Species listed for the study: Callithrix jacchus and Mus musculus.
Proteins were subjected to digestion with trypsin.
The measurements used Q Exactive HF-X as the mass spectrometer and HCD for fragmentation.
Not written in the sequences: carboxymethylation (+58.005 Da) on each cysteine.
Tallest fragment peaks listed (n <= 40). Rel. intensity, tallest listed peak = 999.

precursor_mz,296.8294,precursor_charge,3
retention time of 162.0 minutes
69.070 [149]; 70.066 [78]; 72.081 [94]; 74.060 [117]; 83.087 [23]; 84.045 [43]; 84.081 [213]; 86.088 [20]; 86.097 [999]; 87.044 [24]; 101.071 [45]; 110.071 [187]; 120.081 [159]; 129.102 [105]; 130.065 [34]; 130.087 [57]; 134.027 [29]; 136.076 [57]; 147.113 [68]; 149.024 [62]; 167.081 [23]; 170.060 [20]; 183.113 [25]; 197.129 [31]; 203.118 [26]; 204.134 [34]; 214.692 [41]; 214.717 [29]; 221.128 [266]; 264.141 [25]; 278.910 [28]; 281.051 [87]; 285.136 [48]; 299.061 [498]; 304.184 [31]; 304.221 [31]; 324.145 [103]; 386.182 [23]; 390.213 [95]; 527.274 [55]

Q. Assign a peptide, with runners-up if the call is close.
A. ITFHWGK
Assignment confidence: probable

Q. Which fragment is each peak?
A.
74.060 y1²⁺
84.081 K-NH3 immonium
86.097 L/I immonium
110.071 H immonium
120.081 F immonium
129.102 y1-H2O
130.087 y1-NH3
147.113 y1
197.129 b2-H2O
204.134 y2
264.141 y4²⁺
285.136 int. FH
324.145 int. HW
386.182 int. TFH
390.213 y3
527.274 y4

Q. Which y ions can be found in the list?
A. y1, y2, y3 and y4.

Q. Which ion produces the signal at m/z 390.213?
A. Ion y3 is the peak at m/z 390.213: the last 3 residues (WGK), charge 1+.